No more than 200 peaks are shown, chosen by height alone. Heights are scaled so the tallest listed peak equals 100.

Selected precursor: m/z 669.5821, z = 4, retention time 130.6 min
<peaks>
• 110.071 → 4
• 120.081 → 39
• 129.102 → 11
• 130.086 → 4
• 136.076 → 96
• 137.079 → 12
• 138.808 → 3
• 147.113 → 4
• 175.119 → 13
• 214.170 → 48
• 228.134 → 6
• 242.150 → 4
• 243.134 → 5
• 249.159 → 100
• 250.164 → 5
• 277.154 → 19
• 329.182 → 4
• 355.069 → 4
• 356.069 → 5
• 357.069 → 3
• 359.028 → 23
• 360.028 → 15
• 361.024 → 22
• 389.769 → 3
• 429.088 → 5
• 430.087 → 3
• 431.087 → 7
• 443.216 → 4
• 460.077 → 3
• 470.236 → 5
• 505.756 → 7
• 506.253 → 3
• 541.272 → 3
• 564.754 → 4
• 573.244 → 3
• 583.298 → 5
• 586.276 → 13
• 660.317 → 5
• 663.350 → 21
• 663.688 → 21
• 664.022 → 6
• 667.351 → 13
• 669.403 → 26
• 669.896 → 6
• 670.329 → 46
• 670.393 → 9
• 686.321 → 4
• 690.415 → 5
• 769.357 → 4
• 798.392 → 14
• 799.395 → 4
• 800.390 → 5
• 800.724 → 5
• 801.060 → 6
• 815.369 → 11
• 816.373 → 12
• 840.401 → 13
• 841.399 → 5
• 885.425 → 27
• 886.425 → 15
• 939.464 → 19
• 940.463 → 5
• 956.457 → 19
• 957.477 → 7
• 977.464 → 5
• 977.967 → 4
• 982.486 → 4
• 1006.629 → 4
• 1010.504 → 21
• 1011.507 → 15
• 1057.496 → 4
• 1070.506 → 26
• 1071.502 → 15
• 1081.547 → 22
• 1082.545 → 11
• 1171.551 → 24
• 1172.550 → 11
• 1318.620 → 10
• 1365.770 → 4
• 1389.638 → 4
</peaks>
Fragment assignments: y(1) = 175.119 | y(5) = 667.351 | y(6) = 798.392 | y(7) = 885.425 | y(7)²⁺ = 443.216 | y(8) = 956.457 | y(9) = 1070.506 | y(10) = 1171.551 | y(10)²⁺ = 586.276 | y(11) = 1318.620 | y(18)²⁺ = 977.464 | y(23)³⁺ = 800.390 | b(2) = 277.154 | b(19)²⁺ = 939.464 | y(12)-H2O²⁺ = 686.321 | a(2) = 249.159 | int AGV = 228.134 | int IAG = 242.150 | imm. H = 110.071 | imm. F = 120.081 | imm. Y = 136.076 | imm. Y+i = 137.079 | a(2)+i = 250.164 | y(6)+i = 799.395 | y(23)³⁺+i = 800.724 | y(23)³⁺+2i = 801.060 | y(7)+i = 886.425 | y(18)²⁺+i = 977.967 | y(9)+i = 1071.502 | y(10)+i = 1172.550
Candidate: YIAGVFAHADAVAAFTNASMNSYKR, probability 0.90
Chemical formula: C120H179N33O35S; Calculated mass: 2674.2962 Da; Error: +1.2 ppm; Explained intensity: 52%; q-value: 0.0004; Protein match: Glutamine synthetase (glnA, B9L8G1); Measured neutral mass: 2674.299 Da; Order not fixed by the main ion series: Y1-I2, A3-A7, H8-A14, N21-K24

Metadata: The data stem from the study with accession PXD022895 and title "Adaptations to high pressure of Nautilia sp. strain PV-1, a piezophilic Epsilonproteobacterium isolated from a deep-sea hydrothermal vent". Source organism: Nautilia sp. PV-1. Recorded for this sample: strain: PV-1; material: cells; genome: NZ_CP026530. The enzyme used for digestion was trypsin. Spectra from Q Exactive HF.